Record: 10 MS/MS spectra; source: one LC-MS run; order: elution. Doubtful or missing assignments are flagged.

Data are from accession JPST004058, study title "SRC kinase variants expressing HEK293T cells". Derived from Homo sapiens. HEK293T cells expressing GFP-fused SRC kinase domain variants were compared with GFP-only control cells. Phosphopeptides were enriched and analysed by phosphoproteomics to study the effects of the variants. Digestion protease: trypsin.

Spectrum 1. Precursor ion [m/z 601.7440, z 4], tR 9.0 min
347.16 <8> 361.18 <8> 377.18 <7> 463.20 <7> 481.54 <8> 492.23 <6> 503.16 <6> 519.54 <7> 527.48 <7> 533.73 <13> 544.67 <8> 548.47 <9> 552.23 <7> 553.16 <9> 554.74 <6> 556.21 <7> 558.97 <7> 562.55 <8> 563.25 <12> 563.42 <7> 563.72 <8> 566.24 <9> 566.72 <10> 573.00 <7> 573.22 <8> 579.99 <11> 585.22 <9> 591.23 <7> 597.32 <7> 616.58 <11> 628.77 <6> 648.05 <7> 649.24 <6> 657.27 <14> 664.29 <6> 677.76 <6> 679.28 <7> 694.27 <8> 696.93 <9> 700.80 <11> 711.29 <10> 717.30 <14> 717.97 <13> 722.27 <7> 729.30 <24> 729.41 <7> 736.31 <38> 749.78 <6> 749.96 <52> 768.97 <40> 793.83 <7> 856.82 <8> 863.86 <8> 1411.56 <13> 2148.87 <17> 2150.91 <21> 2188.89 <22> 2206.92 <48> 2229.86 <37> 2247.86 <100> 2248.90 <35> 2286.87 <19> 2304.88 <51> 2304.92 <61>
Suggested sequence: VGPGNHGTEGSGGERHSDT[Phospho]DSDR [toss-up, 45%]; else VGPGNHGTEGSGGERHS[Phospho]DTDSDR [long shot, 35%]; else VGPGNHGTEGSGGERHSDTDS[Phospho]DR [long shot, 5%]
Taxon: Homo sapiens
Peaks accounted for, taking the likeliest candidate:
  377.18 y(3)
  649.24 y(10)^2+
  677.76 y(11)^2+
  749.78 y(13)^2+
  2247.86 y(21)
  749.96 y(21)^3+
  2304.88 y(22)
  768.97 y(22)^3+
  2229.86 b(22)
  628.77 y(11)-H3PO4^2+
  657.27 y(12)-H3PO4^2+
  700.80 y(13)-H3PO4^2+
  729.30 y(14)-H3PO4^2+
  793.83 y(15)-H3PO4^2+
  2206.92 y(22)-H3PO4
  2286.87 y(22)-H2O
  463.20 internal-PGNHG

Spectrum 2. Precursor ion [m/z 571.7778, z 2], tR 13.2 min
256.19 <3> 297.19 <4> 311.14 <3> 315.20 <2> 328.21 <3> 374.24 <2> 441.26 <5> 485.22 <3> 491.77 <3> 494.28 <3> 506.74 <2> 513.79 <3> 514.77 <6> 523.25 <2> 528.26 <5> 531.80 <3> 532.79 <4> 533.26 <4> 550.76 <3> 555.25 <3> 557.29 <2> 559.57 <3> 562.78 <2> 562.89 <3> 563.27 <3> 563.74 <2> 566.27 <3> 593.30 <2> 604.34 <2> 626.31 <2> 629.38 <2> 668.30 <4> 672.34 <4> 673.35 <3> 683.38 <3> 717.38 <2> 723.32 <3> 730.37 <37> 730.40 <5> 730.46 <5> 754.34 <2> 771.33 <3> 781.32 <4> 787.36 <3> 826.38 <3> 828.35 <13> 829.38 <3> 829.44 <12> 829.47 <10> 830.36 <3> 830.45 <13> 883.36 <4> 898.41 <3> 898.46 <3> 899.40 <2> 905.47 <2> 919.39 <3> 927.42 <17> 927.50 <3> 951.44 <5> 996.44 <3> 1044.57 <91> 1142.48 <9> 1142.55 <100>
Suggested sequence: SKVGS[Phospho]TENIK [very likely, 85%]; else SKVGST[Phospho]ENIK [long shot, 15%]
Calculated mass: 1141.5380 Da; Cleavages seen: 8 of 9; Taxon: Homo sapiens
Peaks accounted for, taking the likeliest candidate:
  374.24 y(3)
  604.34 y(5)
  771.33 y(6)
  828.35 y(7)
  927.42 y(8)
  528.26 y(9)^2+
  315.20 b(3)
  883.36 b(8)
  996.44 b(9)
  673.35 y(6)-H3PO4
  730.37 y(7)-H3PO4
  829.44 y(8)-H3PO4
  297.19 b(3)-H2O
  898.46 b(9)-H3PO4
  562.78 precursor-H2O^2+
  563.27 precursor-NH3^2+
  1142.55 precursor

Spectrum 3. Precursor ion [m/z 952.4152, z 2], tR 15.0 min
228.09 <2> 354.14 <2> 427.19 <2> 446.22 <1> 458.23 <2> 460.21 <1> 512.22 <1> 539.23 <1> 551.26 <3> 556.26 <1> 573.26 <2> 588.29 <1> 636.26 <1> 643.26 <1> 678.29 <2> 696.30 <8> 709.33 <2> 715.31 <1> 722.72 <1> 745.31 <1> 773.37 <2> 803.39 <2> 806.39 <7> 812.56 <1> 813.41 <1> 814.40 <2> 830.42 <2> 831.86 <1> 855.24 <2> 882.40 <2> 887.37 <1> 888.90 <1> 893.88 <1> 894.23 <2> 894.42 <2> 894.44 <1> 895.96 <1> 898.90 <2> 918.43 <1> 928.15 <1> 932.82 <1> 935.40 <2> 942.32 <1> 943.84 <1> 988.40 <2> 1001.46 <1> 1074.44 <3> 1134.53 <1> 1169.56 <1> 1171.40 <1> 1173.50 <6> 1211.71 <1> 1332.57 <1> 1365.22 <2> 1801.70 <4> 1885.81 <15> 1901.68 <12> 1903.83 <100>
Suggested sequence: QNQTTSAVST[Phospho]PASSETSK [toss-up, 50%]; else QNQTTSAVS[Phospho]TPASSETSK [long shot, 35%]
Taxon: Homo sapiens
Peaks accounted for, taking the likeliest candidate:
  551.26 y(5)
  806.39 y(8)
  1074.44 y(10)
  1173.50 y(11)
  573.26 b(5)
  446.22 y(4)-H2O
  354.14 b(3)-NH3
  643.26 b(6)-NH3
  1903.83 precursor

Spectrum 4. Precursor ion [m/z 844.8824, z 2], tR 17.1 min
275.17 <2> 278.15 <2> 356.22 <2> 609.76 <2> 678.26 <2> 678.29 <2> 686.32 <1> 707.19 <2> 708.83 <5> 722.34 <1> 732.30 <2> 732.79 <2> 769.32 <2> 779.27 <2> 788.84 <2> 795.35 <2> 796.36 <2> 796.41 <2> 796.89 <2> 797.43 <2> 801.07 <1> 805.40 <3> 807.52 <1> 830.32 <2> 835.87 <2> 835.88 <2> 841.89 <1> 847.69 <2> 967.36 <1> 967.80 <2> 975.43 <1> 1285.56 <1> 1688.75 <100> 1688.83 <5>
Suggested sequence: LIEDNEY[Phospho]TAREGAK [likely, 65%]; else LIEDNEYT[Phospho]AREGAK [long shot, 25%]
Taxon: Homo sapiens
Peaks accounted for, taking the likeliest candidate:
  275.17 y(3)
  975.43 y(8)
  609.76 y(10)^2+
  356.22 b(3)
  1285.56 b(10)
  835.88 precursor-H2O^2+
  1688.75 precursor

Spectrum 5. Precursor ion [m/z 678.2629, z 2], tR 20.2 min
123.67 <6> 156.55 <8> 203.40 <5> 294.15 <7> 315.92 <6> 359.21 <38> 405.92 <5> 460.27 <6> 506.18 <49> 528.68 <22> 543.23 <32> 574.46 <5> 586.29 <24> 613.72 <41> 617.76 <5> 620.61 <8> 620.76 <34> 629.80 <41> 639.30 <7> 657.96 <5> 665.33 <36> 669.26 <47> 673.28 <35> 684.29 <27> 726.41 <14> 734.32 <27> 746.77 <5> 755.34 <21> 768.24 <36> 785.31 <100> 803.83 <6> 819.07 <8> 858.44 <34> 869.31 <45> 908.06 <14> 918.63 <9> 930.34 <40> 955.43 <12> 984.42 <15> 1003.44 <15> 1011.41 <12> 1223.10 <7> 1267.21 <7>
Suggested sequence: none found

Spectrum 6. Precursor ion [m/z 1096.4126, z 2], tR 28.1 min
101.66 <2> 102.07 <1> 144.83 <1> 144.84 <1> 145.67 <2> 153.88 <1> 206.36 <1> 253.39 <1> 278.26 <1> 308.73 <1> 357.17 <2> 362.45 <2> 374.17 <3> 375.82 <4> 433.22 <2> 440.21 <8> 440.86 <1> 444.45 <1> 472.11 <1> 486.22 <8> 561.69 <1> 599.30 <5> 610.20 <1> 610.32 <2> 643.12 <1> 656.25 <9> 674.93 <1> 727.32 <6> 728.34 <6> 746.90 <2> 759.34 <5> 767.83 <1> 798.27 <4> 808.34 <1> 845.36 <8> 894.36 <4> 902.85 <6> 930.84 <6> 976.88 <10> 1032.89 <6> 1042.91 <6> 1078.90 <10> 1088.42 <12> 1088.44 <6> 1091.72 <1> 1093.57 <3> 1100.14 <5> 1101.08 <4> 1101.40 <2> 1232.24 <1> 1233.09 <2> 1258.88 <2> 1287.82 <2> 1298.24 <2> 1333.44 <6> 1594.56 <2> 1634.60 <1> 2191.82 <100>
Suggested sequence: EDQLLC[Carbamidomethyl]TDC[Carbamidomethyl]YS[Phospho]NEYSSK [long shot, 25%]; else EDQLLC[Carbamidomethyl]TDC[Carbamidomethyl]YSNEYSS[Phospho]K [long shot, 20%]; else EDQLLC[Carbamidomethyl]TDC[Carbamidomethyl]YSNEYS[Phospho]SK [long shot, 15%]; else EDQLLC[Carbamidomethyl]T[Phospho]DC[Carbamidomethyl]YSNEYSSK [long shot, 15%]; else something else [long shot, 25%]
Peaks accounted for, taking the likeliest candidate:
  727.32 y(6)
  486.22 b(4)
  599.30 b(5)
  759.34 b(6)
  2191.82 precursor

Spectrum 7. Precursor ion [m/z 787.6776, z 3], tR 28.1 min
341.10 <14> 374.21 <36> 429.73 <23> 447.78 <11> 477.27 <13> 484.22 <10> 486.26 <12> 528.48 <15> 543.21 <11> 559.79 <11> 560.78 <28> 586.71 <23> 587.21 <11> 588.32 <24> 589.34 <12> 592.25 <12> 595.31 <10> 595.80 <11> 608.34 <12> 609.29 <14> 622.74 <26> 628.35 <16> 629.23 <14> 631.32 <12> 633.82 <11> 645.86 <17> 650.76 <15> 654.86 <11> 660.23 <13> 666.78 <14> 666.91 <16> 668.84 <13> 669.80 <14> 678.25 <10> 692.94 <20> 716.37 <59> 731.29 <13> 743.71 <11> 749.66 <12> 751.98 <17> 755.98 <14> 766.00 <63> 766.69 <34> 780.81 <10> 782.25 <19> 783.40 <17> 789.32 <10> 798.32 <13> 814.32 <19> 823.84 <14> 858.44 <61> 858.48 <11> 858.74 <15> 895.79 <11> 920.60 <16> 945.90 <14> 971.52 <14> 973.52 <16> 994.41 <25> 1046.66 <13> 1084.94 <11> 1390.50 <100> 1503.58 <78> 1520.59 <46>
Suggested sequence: ADRDESSPY[Phospho]AAM[Oxidation]LAAQDVAQR [likely, 75%]; else ADRDESS[Phospho]PYAAM[Oxidation]LAAQDVAQR [long shot, 15%]; else something else [long shot, 10%]
Taxon: Homo sapiens
Peaks accounted for, taking the likeliest candidate:
  374.21 y(3)
  588.32 y(5)
  716.37 y(6)
  858.44 y(8)
  429.73 y(8)^2+
  971.52 y(9)
  486.26 y(9)^2+
  559.79 y(10)^2+
  595.31 y(11)^2+
  586.71 b(10)^2+
  1390.50 b(12)
  1503.58 b(13)
  994.41 b(18)^2+
  477.27 y(9)-H2O^2+
  814.32 b(15)-H2O^2+
  1084.94 b(20)-H2O^2+

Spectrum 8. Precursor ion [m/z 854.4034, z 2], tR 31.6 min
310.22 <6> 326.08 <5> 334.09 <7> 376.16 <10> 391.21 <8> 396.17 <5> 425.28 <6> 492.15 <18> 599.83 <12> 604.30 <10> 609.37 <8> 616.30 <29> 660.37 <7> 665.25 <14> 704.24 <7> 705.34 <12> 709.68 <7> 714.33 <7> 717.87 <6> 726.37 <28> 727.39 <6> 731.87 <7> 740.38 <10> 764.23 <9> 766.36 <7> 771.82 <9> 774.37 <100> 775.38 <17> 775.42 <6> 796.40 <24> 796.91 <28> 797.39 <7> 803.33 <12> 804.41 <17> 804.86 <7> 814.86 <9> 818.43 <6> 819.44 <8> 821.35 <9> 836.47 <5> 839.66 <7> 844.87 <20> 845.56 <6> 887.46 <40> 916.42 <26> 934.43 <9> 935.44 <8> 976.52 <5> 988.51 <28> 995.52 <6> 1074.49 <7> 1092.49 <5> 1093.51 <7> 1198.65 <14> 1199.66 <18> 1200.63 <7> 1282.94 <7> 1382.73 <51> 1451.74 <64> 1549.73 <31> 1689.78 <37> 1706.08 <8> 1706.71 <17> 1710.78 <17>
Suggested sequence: ASS[Phospho]PSPLTIGTPESQR [very likely, 85%]; else something else [long shot, 15%]
Calculated mass: 1706.7876 Da; Cleavages seen: 7 of 15; Taxon: Homo sapiens
Peaks accounted for:
  616.30 y(5)
  774.37 y(7)
  887.46 y(8)
  988.51 y(9)
  1198.65 y(11)
  599.83 y(11)^2+
  1382.73 y(13)
  1549.73 y(14)
  326.08 b(3)
  821.35 b(8)
  934.43 b(9)
  1092.49 b(11)
  1451.74 y(14)-H3PO4
  726.37 y(14)-H3PO4^2+
  766.36 y(14)-H2O^2+
  492.15 b(5)-H2O
  803.33 b(8)-H2O
  916.42 b(9)-H2O
  1074.49 b(11)-H2O
  425.28 internal-PLTI

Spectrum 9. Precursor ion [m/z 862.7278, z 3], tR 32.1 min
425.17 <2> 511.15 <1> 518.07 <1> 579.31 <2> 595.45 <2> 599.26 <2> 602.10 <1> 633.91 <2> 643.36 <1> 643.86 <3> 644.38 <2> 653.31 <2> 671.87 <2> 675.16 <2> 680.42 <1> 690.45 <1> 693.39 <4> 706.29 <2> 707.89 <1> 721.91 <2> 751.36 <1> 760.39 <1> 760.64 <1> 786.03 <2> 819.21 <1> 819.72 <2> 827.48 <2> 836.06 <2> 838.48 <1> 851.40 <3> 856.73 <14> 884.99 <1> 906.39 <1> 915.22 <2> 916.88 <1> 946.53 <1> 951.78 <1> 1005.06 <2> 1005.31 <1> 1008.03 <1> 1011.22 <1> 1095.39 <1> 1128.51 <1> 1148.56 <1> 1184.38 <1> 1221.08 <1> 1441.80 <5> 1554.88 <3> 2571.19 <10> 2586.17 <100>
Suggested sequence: ETTY[Phospho]Y[Phospho]DVLGVKPNATQEELKK [toss-up, 55%]; else ETT[Phospho]Y[Phospho]YDVLGVKPNATQEELKK [long shot, 10%]; else ET[Phospho]TY[Phospho]YDVLGVKPNATQEELKK [long shot, 10%]; else ETT[Phospho]YY[Phospho]DVLGVKPNATQEELKK [long shot, 5%]; else something else [long shot, 20%]
Peaks accounted for, taking the likeliest candidate:
  946.53 y(8)
  579.31 y(10)^2+
  643.36 y(11)^2+
  1441.80 y(13)
  1554.88 y(14)
  827.48 y(15)^2+
  884.99 y(16)^2+
  819.72 y(20)^3+
  915.22 b(6)-H2O
  1184.38 b(9)-H2O
  706.29 b(11)-H2O^2+
  856.73 precursor-H2O^3+
  2586.17 precursor

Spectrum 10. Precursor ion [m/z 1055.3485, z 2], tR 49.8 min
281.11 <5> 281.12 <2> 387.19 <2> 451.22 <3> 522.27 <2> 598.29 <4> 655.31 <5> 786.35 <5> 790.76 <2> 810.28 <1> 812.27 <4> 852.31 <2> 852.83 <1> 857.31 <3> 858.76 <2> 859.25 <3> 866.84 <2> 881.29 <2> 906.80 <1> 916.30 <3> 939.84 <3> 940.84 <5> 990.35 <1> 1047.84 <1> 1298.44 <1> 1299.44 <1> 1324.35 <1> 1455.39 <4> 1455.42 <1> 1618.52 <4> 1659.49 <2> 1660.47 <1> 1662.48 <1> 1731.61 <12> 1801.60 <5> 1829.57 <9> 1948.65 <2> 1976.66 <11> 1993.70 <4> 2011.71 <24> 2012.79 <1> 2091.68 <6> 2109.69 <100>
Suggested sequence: KEES[Phospho]EES[Phospho]DDDMGFGLFD [near certain, 99%]
Calculated mass: 2108.6847 Da; Cleavages seen: 9 of 16
Peaks accounted for:
  281.11 y(2)
  451.22 y(4)
  598.29 y(5)
  655.31 y(6)
  786.35 y(7)
  1298.44 y(11)
  387.19 b(3)
  812.27 b(6)
  1324.35 b(10)
  1455.39 b(11)
  1659.49 b(13)
  858.76 b(14)^2+
  1829.57 b(15)
  1976.66 b(16)
  881.29 b(7)-H3PO4
  1618.52 b(14)-H3PO4
  1731.61 b(15)-H3PO4
  939.84 b(16)-H3PO4^2+
  1801.60 a(15)
  1948.65 a(16)
  2109.69 precursor
  1299.44 y(11) isotope